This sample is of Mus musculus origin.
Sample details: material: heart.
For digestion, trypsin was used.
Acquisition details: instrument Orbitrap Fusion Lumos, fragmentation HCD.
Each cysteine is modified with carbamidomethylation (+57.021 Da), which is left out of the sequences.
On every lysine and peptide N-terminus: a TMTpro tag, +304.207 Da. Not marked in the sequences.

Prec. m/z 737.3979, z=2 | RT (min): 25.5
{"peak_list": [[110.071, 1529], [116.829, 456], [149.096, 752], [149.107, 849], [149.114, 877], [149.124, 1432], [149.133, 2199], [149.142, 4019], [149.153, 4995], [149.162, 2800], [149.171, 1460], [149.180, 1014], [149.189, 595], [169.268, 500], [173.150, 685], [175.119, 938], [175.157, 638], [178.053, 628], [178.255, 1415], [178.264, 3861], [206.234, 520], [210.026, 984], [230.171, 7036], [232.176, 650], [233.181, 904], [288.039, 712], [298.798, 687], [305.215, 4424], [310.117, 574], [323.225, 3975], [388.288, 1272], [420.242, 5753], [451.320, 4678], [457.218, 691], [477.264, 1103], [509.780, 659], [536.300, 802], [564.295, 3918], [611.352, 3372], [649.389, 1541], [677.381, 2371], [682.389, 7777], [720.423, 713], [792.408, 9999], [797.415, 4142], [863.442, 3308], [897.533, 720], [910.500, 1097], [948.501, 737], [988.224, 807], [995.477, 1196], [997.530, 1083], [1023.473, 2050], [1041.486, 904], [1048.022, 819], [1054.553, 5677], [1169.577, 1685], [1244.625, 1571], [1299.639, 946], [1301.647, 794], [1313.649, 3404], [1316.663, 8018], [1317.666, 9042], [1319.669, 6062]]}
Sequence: DGSIDACK
Assignment confidence: 0.99
Competing matches: nothing close
Molecular formula: C49[13C]14H106N12[15N]4O21S | Precursor error: +1.5 ppm | Bond coverage: 7 of 7 | Protein: Complement factor I (Cfi, Q61129) | Residues: 535-542 | Measured neutral mass: 1472.781 Da | Stretches of unproven order: none
Explained peaks: 451.320 y1; 611.352 y2; 682.389 y3; 797.415 y4; 910.500 y5; 997.530 y6; 1054.553 y7; 420.242 b1; 477.264 b2; 564.295 b3; 677.381 b4; 792.408 b5; 863.442 b6; 1023.473 b7; 536.300 a3; 649.389 a4; 995.477 a7; 305.215 cleaved tag